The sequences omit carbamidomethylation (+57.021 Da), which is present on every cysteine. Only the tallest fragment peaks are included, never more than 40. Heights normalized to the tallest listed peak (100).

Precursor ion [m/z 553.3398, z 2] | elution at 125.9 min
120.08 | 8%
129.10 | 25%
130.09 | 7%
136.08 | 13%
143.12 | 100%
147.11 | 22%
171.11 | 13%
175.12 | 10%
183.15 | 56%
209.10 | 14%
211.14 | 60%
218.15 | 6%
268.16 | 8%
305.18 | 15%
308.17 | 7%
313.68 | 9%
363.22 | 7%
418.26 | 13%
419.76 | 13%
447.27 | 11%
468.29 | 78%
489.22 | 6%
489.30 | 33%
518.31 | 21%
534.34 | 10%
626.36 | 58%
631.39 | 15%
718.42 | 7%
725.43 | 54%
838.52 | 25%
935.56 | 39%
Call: GLPLVHAISAK (secure, 99%)
Calculated mass: 1104.6655 Da; Precursor mass error: -0.4 ppm; Matched intensity: 91%; Cleavages seen: 9 of 10; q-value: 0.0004; Protein match: Glyoxalase/bleomycin resistance protein/dioxygenase (Rmet_3778, Q1LGS8); Protein's organism: Cupriavidus metallidurans; Peptide ends: one end was not made by the enzyme
Explained peaks:
143.12,a2
468.29,y9++
211.14,int LP
626.36,y6
183.15,int LP-CO
725.43,y7
935.56,y9
489.30,y5
129.10,y1-H2O
838.52,y8
147.11,y1
518.31,int PLVHA
631.39,int PLVHAI
305.18,y3
209.10,int HA
171.11,b2
419.76,y8++
418.26,y4
313.68,y6++
268.16,b3
308.17,int VHA
363.22,y7++
130.09,y1-NH3
218.15,y2

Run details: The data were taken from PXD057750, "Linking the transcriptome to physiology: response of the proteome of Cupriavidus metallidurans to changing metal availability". This sample is of Cupriavidus metallidurans CH34 origin. Sample details: medium: Tris-buffered mineral salt medium with sodium gluconate. Proteins were proteolysed with trypsin. Mass spectrometer Orbitrap Exploris 480, fragmentation HCD.